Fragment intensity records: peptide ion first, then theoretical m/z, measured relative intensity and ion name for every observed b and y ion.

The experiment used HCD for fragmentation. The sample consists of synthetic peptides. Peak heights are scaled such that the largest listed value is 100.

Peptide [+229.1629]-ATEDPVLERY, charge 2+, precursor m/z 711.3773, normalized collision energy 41
182.0812/3.0 (y1)
301.2073/16.0 (b1)
338.1823/13.0 (y2)
402.2550/8.0 (b2)
467.2249/3.0 (y3)
531.2976/18.0 (b3)
580.3090/4.0 (y4)
646.3245/100.0 (b4)
679.3774/1.0 (y5)
743.3773/12.0 (b5)
776.4301/82.0 (y6)
842.4457/14.0 (b6)
891.4570/2.0 (y7)
955.5298/2.0 (b7)
1084.5724/2.0 (b8)

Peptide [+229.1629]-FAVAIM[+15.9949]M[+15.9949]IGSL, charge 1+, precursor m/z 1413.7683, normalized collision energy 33
377.2386/19.0 (b1)
389.2395/1.0 (y4)
448.2757/37.0 (b2)
536.2748/2.0 (y5)
547.3442/63.0 (b3)
618.3813/100.0 (b4)
683.3102/2.0 (y6)
731.4653/75.0 (b5)
878.5007/25.0 (b6)
1025.5361/9.0 (b7)
1138.6202/5.0 (b8)
1195.6416/1.0 (b9)
1282.6737/3.0 (b10)

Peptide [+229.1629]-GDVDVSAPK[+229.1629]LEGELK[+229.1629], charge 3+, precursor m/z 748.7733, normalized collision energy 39
287.1917/7.1 (b1)
376.2757/35.7 (y1)
402.2186/68.4 (b2)
489.3598/25.5 (y2)
501.2870/14.3 (b3)
616.3140/100.0 (b4)
618.4024/5.1 (y3)
637.9078/2.0 (y7(2+))
664.3847/26.5 (b9(2+))
675.4238/32.6 (y4)
686.4342/54.1 (y8(2+))
715.3824/21.4 (b5)
720.9268/11.2 (b10(2+))
721.9528/13.3 (y9(2+))
765.4688/11.2 (y10(2+))
785.4481/14.3 (b11(2+))
802.4144/30.6 (b6)
804.4664/20.4 (y5)
813.9588/4.1 (b12(2+))
815.0030/24.5 (y11(2+))
872.5165/4.1 (y12(2+))
873.4515/22.4 (b7)
878.4801/12.2 (b13(2+))
917.5505/14.3 (y6)
922.0507/8.2 (y13(2+))
935.0221/4.1 (b14(2+))
1274.8083/2.0 (y7)
1371.8612/6.1 (y8)
1442.8983/2.0 (y9)

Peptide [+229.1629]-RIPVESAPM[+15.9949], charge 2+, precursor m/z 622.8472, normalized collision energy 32
166.0532/20.0 (y1)
263.1060/100.0 (y2)
334.1431/4.0 (y3)
348.2419/2.0 (b4(2+))
386.2713/8.0 (b1)
412.7632/16.0 (b5(2+))
456.2792/22.0 (b6(2+))
491.7978/49.0 (b7(2+))
499.3554/5.0 (b2)
540.3242/19.0 (b8(2+))
695.4766/5.0 (b4)
824.5192/16.0 (b5)
911.5512/24.0 (b6)
982.5883/93.0 (b7)

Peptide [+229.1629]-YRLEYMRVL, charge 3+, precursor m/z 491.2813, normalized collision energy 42
132.1019/46.7 (y1)
231.1703/20.0 (y2)
275.1710/46.7 (b2(2+))
331.7130/6.7 (b3(2+))
387.2714/23.3 (y3)
393.2336/60.0 (b1)
396.2343/100.0 (b4(2+))
477.7660/53.3 (b5(2+))
518.3119/50.0 (y4)
540.3051/6.7 (y8(2+))
681.3752/56.7 (y5)
791.4613/6.7 (b4)
810.4178/43.3 (y6)
923.5019/20.0 (y7)
954.5247/6.7 (b5)
1085.5651/6.7 (b6)

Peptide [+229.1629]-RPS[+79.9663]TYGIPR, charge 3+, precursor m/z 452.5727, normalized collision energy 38
136.5895/2.0 (y2(2+))
175.1190/77.0 (y1)
193.6393/22.0 (b1(2+))
242.1657/17.0 (b2(2+))
272.1717/46.0 (y2)
325.6649/2.0 (b3(2+))
385.2558/9.0 (y3)
386.2713/8.0 (b1)
442.2773/100.0 (y4)
483.3241/4.0 (b2)
486.2311/8.0 (b6(2+))
605.3406/37.0 (y5)
706.3882/12.0 (y6)

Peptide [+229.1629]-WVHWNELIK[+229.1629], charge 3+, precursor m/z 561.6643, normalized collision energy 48
326.6920/15.0 (b3(2+))
376.2757/68.0 (y1)
416.2495/100.0 (b1)
419.7317/7.0 (b4(2+))
476.7532/10.0 (b5(2+))
489.3598/36.0 (y2)
515.3179/83.0 (b2)
541.2745/2.0 (b6(2+))
602.4438/11.0 (y3)
652.3768/29.0 (b3)
731.4865/4.0 (y4)
845.5294/3.0 (y5)

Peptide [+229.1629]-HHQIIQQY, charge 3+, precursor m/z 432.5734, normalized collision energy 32
182.0812/19.0 (y1)
252.6477/4.0 (b2(2+))
316.6769/100.0 (b3(2+))
367.2291/11.0 (b1)
373.2190/64.0 (b4(2+))
429.7610/17.0 (b5(2+))
493.7903/9.0 (b6(2+))
504.2880/22.0 (b2)
557.8196/1.0 (b7(2+))
632.3466/15.0 (b3)
745.4307/8.0 (b4)
858.5147/5.0 (b5)

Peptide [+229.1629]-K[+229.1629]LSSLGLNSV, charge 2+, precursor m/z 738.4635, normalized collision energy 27
205.1183/5.0 (y2)
319.1612/9.0 (y3)
432.2453/2.0 (y4)
489.2667/2.0 (y5)
494.3338/17.0 (b5(2+))
522.8445/21.0 (b6(2+))
579.3865/50.0 (b7(2+))
587.4281/5.0 (b1)
602.3508/2.0 (y6)
636.4080/100.0 (b8(2+))
679.9240/87.0 (b9(2+))
700.5121/3.0 (b2)
787.5442/3.0 (b3)
874.5762/3.0 (b4)
987.6603/5.0 (b5)
1044.6818/3.0 (b6)
1157.7659/7.0 (b7)
1271.8087/2.0 (b8)

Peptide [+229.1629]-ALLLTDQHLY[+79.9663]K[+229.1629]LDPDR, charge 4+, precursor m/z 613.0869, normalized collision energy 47
175.1190/61.0 (y1)
290.1459/3.0 (y2)
301.2073/35.0 (b1)
387.1987/100.0 (y3)
414.2914/61.0 (b2)
486.7874/1.0 (y6(2+))
502.2256/2.0 (y4)
527.3754/53.0 (b3)
561.3295/1.0 (b8(2+))
608.3022/1.0 (y7(2+))
615.3097/1.0 (y5)
640.4595/15.0 (b4)
664.8443/2.0 (y8(2+))
741.5072/3.0 (b5)
856.5341/11.0 (b6)
984.5927/3.0 (b7)

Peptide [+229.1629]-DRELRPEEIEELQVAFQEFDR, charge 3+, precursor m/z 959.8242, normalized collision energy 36
175.1190/100.0 (y1)
290.1459/4.3 (y2)
345.1971/17.0 (b1)
437.2143/23.4 (y3)
450.2667/21.3 (b5(2+))
501.2982/10.6 (b2)
563.3143/21.3 (b7(2+))
566.2569/6.4 (y4)
627.8356/27.7 (b8(2+))
630.3409/12.8 (b3)
684.3777/4.3 (b9(2+))
694.3155/8.5 (y5)
743.4249/6.4 (b4)
748.8990/27.7 (b10(2+))
813.4202/34.0 (b11(2+))
841.3839/19.2 (y6)
869.9623/14.9 (b12(2+))
899.5260/6.4 (b5)
912.4210/40.4 (y7)
933.9916/36.2 (b13(2+))
983.5258/19.2 (b14(2+))
1011.4894/31.9 (y8)
1019.0443/29.8 (b15(2+))
1092.5785/10.6 (b16(2+))
1124.5659/29.8 (y18(2+))
1139.5480/25.5 (y9)
1156.6078/10.6 (b17(2+))
1221.1292/12.8 (b18(2+))
1252.6321/27.7 (y10)
1267.1377/8.5 (y20(2+))
1352.1768/53.2 (b20(2+))
1381.6747/19.2 (y11)
1510.7173/8.5 (y12)
1623.8013/6.4 (y13)